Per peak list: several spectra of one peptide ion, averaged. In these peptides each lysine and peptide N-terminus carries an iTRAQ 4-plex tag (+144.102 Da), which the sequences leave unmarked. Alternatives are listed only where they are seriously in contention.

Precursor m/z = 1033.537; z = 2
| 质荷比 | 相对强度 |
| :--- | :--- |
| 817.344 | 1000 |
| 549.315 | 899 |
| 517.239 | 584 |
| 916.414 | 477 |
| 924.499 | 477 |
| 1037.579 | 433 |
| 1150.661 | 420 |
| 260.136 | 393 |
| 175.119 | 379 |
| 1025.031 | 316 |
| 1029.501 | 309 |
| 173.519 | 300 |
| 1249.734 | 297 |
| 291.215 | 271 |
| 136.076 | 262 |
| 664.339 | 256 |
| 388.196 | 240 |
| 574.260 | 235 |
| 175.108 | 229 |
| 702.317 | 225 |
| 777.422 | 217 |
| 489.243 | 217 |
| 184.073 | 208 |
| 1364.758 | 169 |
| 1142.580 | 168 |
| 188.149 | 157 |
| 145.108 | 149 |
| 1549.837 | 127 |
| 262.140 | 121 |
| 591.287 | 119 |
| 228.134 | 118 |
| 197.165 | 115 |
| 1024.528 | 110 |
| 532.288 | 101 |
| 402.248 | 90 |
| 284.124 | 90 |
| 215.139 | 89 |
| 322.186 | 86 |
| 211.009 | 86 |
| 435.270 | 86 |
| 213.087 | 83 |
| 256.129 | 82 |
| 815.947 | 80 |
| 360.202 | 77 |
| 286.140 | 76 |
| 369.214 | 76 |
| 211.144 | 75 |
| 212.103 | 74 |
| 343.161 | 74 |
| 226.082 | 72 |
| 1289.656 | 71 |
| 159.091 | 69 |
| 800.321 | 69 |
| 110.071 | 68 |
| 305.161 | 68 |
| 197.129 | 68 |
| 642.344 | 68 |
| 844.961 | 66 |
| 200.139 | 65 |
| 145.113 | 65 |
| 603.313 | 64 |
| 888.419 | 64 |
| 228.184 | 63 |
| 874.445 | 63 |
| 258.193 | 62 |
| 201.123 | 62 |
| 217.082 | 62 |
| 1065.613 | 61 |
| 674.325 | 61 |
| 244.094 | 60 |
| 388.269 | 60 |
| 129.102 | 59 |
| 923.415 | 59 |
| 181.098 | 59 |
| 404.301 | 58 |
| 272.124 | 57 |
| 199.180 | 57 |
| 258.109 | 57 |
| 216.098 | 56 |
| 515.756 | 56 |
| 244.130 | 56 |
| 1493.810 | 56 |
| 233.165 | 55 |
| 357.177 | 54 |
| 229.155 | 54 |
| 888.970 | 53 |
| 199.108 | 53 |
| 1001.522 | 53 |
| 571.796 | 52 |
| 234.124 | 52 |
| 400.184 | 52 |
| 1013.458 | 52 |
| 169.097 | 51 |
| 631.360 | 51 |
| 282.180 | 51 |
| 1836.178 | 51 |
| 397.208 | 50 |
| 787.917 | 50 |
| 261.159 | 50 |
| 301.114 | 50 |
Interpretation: DQEGQDVLLFIDNIFR
Confidence: 0.99
Next best: none
Modifications: only the fixed ones
Molecular formula: C90[13C]3H144N23[15N]O29
Backbone bonds with an ion: 15 of 15
Residues whose order the peaks leave open: none
Annotated peaks: {"175.119": "y1", "322.186": "y2", "435.270": "y3", "549.315": "y4", "664.339": "y5", "777.422": "y6", "924.499": "y7", "1037.579": "y8", "1150.661": "y9", "1249.734": "y10", "1364.758": "y11", "1549.837": "y13", "260.136": "b1", "388.196": "b2", "517.239": "b3", "574.260": "b4", "702.317": "b5", "817.344": "b6", "916.414": "b7", "1029.501": "b8", "1142.580": "b9", "1289.656": "b10", "305.161": "y2-NH3", "532.288": "y4-NH3", "800.321": "b6-NH3", "360.202": "a2", "489.243": "a3", "674.325": "a5", "888.419": "a7", "1024.528": "prec-H2O(2+)", "1025.031": "prec-NH3(2+)", "200.139": "internal NI-CO", "216.098": "internal QD-CO", "228.134": "internal NI", "233.165": "internal LF-CO", "244.094": "internal QD", "258.109": "internal QE", "261.159": "internal LF", "301.114": "internal GQD", "343.161": "internal QDV", "400.184": "internal GQDV", "145.108": "whole tag"}

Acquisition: Species of origin: Plasmodium falciparum. MS2 fragmentation method: HCD.